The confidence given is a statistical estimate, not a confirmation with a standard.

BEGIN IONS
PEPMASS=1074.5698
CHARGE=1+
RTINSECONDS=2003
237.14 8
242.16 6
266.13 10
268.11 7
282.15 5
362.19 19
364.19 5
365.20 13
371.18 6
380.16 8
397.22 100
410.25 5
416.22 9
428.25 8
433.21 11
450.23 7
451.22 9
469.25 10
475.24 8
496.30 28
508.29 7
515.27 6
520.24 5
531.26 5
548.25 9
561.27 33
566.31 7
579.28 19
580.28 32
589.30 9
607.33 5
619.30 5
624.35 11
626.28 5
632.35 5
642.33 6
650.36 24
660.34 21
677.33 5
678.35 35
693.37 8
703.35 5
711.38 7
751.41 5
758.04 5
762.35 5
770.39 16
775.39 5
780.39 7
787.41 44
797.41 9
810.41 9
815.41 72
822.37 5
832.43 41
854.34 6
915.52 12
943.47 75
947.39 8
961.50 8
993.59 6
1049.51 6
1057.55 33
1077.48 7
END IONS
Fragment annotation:
397.22  y3 +HQI
496.30  y4 +V
624.35  y5 +Q
711.38  y6 +S
364.19  b3 +SLY
451.22  b4 +S
579.28  b5 +Q
678.35  b6 +V
815.41  b7 +H
943.47  b8 +Q
242.16  y2-H2O
607.33  y5-NH3
693.37  y6-H2O
433.21  b4-H2O
561.27  b5-H2O
660.34  b6-H2O
650.36  a6
787.41  a7
1057.55  precursor-NH3
237.14  VH internal
266.13  HQ internal
365.20  QVH internal
Call: SLYSQVHQI
Probability: 99%
PTMs: none; Molecular formula: C48H75N13O15; Monoisotopic mass: 1073.5506 Da; Share of listed intensity explained: 61%; Bonds covered: 6 of 8; From protein: Mediator of RNA polymerase II transcription subunit 12 (MED12, Q93074); Protein's organism: Homo sapiens

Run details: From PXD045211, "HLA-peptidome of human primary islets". The sample was taken from Homo sapiens. Recorded for this sample: material: pancreatic islets; clinical group: non-diabetic donor; treatment: none (untreated); extract: HLA class I-bound peptides (W6/32 immunoprecipitation). Prep note: protease digestion skipped. The mass spectrometer was timsTOF SCP.